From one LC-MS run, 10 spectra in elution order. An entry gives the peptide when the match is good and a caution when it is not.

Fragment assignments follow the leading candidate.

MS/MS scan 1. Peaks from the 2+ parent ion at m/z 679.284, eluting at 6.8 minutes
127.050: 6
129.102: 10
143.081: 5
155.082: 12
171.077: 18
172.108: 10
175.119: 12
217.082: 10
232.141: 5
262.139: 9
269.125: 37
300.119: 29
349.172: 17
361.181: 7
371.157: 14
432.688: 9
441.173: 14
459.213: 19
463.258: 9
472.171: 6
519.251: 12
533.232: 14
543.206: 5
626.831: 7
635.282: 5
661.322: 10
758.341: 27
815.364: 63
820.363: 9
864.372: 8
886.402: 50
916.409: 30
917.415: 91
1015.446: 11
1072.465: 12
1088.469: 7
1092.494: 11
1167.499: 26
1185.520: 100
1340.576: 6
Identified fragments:
175.12,y1
519.25,y4
916.41,y8
1088.47,y10
1185.52,y11
1167.50,y11-18
Shortlist:
1. GDPGN[Deamidated]PGQDSQER [favoured]
2. GDPGNPGQ[Deamidated]DSQER [outside chance]
Measured neutral mass: 1356.553 Da

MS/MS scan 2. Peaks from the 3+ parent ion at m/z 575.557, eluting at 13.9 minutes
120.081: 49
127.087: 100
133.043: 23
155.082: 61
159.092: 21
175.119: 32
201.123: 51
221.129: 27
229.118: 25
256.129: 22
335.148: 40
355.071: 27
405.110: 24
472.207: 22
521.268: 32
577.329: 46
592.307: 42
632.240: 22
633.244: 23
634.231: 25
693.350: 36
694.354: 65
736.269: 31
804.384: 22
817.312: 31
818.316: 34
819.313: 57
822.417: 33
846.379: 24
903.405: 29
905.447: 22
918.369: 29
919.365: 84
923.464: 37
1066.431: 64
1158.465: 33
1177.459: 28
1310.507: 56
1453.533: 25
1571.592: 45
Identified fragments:
175.12,y1
335.15,y2
472.21,y3
632.24,y4
818.32,y6
919.37,y7
1066.43,y8
155.08,b2
256.13,b3
1177.46,y9-18
127.09,a2
120.08,F immonium
133.04,C(cam) immonium
Shortlist:
1. GPTC[Carbamidomethyl]NEFTGQ[Deamidated]C[Carbamidomethyl]HC[Carbamidomethyl]R [favoured]
2. GPTC[Carbamidomethyl]N[Deamidated]EFTGQC[Carbamidomethyl]HC[Carbamidomethyl]R [outside chance]
Measured neutral mass: 1723.649 Da

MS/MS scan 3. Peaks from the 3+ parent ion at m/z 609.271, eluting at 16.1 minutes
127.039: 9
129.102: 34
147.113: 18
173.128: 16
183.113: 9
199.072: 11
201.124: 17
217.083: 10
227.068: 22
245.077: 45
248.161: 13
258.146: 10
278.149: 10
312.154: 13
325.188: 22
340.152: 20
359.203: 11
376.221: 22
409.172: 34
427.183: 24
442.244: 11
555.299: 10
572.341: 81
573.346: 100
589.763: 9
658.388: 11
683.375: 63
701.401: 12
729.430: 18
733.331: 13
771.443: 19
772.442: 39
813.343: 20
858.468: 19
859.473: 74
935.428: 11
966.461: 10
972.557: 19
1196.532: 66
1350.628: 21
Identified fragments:
1350.63,y12
733.33,y13^2+
813.34,y14^2+
201.12,b2
183.11,b2-18
173.13,a2
Shortlist:
1. VTC[Carbamidomethyl]DGAYRPVC[Carbamidomethyl]AQ[Deamidated]DGR [uncertain]
Measured neutral mass: 1824.791 Da

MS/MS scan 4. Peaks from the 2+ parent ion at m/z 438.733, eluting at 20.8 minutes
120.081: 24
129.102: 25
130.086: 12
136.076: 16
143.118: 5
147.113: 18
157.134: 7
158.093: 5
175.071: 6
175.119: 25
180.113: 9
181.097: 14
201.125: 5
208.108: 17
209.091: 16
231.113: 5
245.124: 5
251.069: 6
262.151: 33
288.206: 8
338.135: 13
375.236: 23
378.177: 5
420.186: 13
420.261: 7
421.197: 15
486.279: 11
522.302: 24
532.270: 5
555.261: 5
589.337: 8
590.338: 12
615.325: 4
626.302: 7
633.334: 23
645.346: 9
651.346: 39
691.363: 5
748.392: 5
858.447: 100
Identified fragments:
175.12,y1
262.15,y2
375.24,y3
522.30,y4
651.35,y5
748.39,y6
158.09,y1-17
245.12,y2-17
633.33,y5-18
208.11,b2-18
209.09,b2-17
338.14,b3-17
201.13,int IS
120.08,F immonium
Shortlist:
1. QPQ[Deamidated]FISR [secure]
Measured neutral mass: 875.451 Da

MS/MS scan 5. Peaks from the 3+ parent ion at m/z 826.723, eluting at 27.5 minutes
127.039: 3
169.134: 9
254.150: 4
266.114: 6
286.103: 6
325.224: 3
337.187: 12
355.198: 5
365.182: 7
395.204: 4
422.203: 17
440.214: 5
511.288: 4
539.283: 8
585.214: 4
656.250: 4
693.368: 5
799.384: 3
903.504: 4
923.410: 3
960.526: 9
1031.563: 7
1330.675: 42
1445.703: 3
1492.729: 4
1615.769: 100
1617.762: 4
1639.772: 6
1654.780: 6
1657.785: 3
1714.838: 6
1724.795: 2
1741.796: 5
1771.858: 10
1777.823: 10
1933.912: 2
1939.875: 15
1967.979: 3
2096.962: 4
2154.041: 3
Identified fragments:
1777.82,y16
266.11,b3-18
365.18,b4-18
Shortlist:
1. GPEVTSQ[Deamidated]GVQTSSPAC[Carbamidomethyl]KQEKDDK via the M+1 peak [outside chance]
2. GPEVTSQGVQTSSPAC[Carbamidomethyl]KQ[Deamidated]EKDDK via the M+1 peak [outside chance]
3. GPEVTSQGVQ[Deamidated]TSSPAC[Carbamidomethyl]KQEKDDK via the M+1 peak [outside chance]
Measured neutral mass: 2477.147 Da (M+1 peak)

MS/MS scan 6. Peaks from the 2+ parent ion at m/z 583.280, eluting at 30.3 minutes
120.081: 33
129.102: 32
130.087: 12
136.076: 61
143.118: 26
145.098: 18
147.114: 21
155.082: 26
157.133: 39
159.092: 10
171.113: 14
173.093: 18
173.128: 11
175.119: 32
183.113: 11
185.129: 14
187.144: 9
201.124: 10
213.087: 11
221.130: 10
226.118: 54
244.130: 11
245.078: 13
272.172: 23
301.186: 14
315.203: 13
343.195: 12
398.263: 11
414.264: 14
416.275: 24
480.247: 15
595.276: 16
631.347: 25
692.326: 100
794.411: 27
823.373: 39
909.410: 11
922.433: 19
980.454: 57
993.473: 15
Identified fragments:
147.11,y1
480.25,y4
595.28,y5
692.33,y6
823.37,y7
922.43,y8
993.47,y9
173.09,b2
244.13,b3
343.20,b4
129.10,y1-18
130.09,y1-17
155.08,b2-18
226.12,b3-18
145.10,a2
315.20,a4
143.12,int AV-28
171.11,int AV
213.09,int PD
120.08,F immonium
Shortlist:
1. ATAVMPDGQ[Deamidated]FK [probable]
Measured neutral mass: 1164.545 Da

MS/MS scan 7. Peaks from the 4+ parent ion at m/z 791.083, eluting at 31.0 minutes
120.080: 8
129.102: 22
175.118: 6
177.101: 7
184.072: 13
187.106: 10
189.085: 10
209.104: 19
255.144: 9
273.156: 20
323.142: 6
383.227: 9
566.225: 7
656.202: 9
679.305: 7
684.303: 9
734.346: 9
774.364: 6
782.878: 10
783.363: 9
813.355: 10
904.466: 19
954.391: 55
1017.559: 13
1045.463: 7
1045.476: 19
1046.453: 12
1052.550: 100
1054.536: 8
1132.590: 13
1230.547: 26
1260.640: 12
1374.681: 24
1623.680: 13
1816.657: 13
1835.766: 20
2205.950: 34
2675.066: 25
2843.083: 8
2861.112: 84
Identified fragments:
175.12,y1
273.16,y5^2+
1045.48,y9
1230.55,y12
684.30,y13^2+
1835.77,y17
2205.95,y20
2675.07,y24
2861.11,y26
954.39,y26^3+
1046.45,y19-17^2+
184.07,b3-18
323.14,int HGGA
Shortlist:
1. GSGVGEC[Carbamidomethyl]GDHPC[Carbamidomethyl]LPNPC[Carbamidomethyl]HGGAPC[Carbamidomethyl]QN[Deamidated]LEAGR [uncertain]
2. GSGVGEC[Carbamidomethyl]GDHPC[Carbamidomethyl]LPNPC[Carbamidomethyl]HGGAPC[Carbamidomethyl]Q[Deamidated]NLEAGR [outside chance]
Measured neutral mass: 3160.303 Da

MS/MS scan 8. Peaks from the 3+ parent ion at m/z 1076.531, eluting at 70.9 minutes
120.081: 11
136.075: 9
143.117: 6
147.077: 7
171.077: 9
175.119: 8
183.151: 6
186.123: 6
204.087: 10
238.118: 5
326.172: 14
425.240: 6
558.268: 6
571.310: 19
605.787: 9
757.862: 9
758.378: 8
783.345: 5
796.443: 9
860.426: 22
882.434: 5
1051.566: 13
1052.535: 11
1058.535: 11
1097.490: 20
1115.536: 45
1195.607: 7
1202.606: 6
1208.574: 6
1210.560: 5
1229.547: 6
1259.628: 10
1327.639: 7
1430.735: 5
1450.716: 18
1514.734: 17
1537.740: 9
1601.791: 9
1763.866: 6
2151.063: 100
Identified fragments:
175.12,y1
860.43,y8
1115.54,y11
558.27,y11^2+
1202.61,y12
1259.63,y13
1514.73,y16
757.86,y16^2+
1327.64,b13
1097.49,b11-18
1210.56,b12-18
Shortlist:
1. AN[Deamidated]N[Deamidated]NIDALEASIVISVSPSAGSPSAP[Oxidation]GSSMPIR [outside chance]
2. AN[Deamidated]NN[Deamidated]IDALEASIVISVSPSAGSPSAPGSSM[Oxidation]PIR [outside chance]
3. AN[Deamidated]N[Deamidated]NIDALEASIVISVSPSAGSPSAPGSSM[Oxidation]PIR [outside chance]
4. ANN[Deamidated]N[Deamidated]IDALEASIVISVSPSAGSPSAPGSSM[Oxidation]PIR [outside chance]
Measured neutral mass: 3226.571 Da

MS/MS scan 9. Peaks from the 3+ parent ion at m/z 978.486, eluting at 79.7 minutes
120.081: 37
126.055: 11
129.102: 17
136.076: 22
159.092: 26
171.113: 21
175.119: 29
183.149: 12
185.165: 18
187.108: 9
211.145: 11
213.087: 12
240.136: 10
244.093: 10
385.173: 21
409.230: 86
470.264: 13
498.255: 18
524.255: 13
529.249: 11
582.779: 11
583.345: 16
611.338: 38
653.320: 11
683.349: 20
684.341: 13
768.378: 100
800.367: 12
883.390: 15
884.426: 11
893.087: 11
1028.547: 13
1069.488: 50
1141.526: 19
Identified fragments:
175.12,y1
409.23,y3
524.26,y4
768.38,y6
1069.49,y8
884.43,y16^2+
211.15,b2
498.26,b5
611.34,b6
653.32,y5-18
183.15,a2
583.35,a6
171.11,int AV
213.09,int PD
244.09,int QN[Deamidated]
385.17,int PDTA
120.08,F immonium
159.09,W immonium
Shortlist:
1. LPDTALPTLQN[Deamidated]GAAVTDLAWDPFDPHR via the M+1 peak [favoured]
2. LPDTALPTLQ[Deamidated]N[Deamidated]GAAVTDLAWDPFDPHR [outside chance]
Measured neutral mass: 2932.436 Da (M+1 peak)

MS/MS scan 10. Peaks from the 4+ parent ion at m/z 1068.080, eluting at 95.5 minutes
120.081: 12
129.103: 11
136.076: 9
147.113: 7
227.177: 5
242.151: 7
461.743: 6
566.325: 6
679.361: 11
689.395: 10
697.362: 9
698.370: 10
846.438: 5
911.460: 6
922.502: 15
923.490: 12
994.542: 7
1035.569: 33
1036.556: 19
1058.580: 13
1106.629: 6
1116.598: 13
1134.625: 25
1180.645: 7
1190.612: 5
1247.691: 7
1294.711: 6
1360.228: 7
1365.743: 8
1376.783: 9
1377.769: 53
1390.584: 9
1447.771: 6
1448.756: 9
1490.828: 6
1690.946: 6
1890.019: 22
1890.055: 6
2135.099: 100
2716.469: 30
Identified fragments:
147.11,y1
846.44,y7
1377.77,y12
689.40,y12^2+
1490.83,y13
1690.95,y15
1890.02,y17
1058.58,y19^2+
1447.77,y26^2+
1116.60,y30^3+
566.33,b5
697.36,b6
461.74,b8^2+
1035.57,b9
1134.63,b10
1247.69,b11
1190.61,b21^2+
129.10,y1-18
679.36,b6-18
1106.63,a10
242.15,int QL
136.08,Y immonium
Shortlist:
1. TIHLTMPQLVLQGSYDLQDLLAQAELPAILHTELN[Deamidated]LQK [uncertain]
2. TIHLTMPQLVLQGSYDLQDLLAQAELPAILHTELNLQ[Deamidated]K [uncertain]
Measured neutral mass: 4268.291 Da

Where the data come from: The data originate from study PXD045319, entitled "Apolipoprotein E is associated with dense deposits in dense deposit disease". Species sampled: Homo sapiens. FFPE kidney sections; glomeruli laser-microdissected, heat-extracted in Tris/zwittergent, reduced (TCEP), alkylated, trypsin/LysC digested; nanoLC C18 80-min gradient, DDA on Orbitrap Exploris 480 or Q Exactive HF. The sample: material: laser-microdissected glomeruli (FFPE kidney biopsy). The protease used was trypsin.